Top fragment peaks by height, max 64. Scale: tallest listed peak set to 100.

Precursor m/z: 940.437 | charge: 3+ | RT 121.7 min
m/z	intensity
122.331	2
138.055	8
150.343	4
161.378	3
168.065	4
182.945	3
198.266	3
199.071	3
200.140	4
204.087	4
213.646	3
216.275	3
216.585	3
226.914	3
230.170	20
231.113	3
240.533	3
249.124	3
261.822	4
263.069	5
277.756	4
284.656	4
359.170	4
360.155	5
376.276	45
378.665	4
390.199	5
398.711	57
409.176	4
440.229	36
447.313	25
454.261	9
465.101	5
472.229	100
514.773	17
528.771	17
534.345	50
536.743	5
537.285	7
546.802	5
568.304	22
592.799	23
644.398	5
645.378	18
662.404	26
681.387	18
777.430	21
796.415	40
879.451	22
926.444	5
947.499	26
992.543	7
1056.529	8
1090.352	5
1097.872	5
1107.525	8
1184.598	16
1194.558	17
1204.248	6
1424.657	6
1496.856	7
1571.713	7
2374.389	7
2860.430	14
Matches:
1. [+229.1629]-SHNLDM[+15.9949]IQFTESC[+57.0215]SM[+15.9949]DQSAK[+229.1629]: 99%
Molecular formula: C110[13C]8H189N29[15N]2O42S3; Explained intensity: 75%; Cleavages seen: 12 of 19; Taxon: Homo sapiens
Identified fragments: 230.170 intact tag | 231.113 int. FT-H2O | 249.124 int. FT | 263.069 int. DM[+15.9949] | 284.656 b3²⁺ | 376.276 y1 | 390.199 b5-NH3²⁺ | 398.711 b5²⁺ | 447.313 y2 | 454.261 b2 | 472.229 b6²⁺ | 528.771 b7²⁺ | 534.345 y3 | 568.304 b3 | 592.799 b8²⁺ | 644.398 y4-H2O | 645.378 y4-NH3 | 662.404 y4 | 681.387 b4 | 777.430 y5 | 796.415 b5 | 879.451 b6-CH4SO | 947.499 y7-CH4SO | 1056.529 b7 | 1107.525 y8-CH4SO | 1184.598 b8 | 1194.558 y9-CH4SO | 1424.657 y11-CH4SO | 1571.713 y12-CH4SO

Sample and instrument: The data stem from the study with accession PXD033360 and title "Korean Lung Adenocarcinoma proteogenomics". Sample origin: Homo sapiens. Conditions of this sample: material: lung tissue; clinical group: never-smoker lung adenocarcinoma without EGFR or ALK alteration; extract: tryptic peptides, high-pH reversed-phase fraction, global proteome; fraction: 8. Proteolysis was carried out with trypsin. Precursors were fragmented using HCD; instrument: Q Exactive.